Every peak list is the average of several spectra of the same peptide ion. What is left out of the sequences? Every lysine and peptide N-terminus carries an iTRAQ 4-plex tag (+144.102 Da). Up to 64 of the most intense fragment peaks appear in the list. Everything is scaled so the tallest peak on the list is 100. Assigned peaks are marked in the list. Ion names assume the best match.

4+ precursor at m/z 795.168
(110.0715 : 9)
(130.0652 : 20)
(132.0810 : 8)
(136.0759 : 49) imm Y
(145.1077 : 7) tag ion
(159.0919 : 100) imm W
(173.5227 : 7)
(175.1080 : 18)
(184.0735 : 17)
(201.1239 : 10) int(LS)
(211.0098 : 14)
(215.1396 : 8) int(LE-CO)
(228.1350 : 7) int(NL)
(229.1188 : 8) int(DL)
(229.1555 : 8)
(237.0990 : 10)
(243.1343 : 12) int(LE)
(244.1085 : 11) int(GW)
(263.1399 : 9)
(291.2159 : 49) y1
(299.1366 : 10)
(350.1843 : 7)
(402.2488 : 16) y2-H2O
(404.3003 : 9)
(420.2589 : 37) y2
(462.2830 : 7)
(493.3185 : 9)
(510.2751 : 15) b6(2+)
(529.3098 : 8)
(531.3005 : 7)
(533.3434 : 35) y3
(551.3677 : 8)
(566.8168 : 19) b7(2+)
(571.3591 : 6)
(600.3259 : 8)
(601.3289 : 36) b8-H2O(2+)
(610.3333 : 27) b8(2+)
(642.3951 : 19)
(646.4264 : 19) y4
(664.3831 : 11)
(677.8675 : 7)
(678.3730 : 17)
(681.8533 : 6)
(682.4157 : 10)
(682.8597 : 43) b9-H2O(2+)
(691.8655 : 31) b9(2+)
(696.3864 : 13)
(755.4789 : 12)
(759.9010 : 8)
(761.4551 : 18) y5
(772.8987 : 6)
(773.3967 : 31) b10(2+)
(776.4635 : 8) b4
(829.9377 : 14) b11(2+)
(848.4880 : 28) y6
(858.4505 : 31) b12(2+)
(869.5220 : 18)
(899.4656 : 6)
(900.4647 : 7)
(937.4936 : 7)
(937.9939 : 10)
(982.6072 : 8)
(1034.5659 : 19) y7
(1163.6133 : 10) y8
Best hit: KPFDENLSYYLGWLEWSDLLEK
Assignment confidence: near certain
Formula: C143[13C]9H221N30[15N]3O41; Calculated mass: 3176.6436 Da; Explained intensity: 66%; Bond coverage: 16 of 21; Stretches of unproven order: K1-D4, E5-N6, W13-L14

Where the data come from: The biological source of the sample is Plasmodium falciparum. Dissociation method: HCD.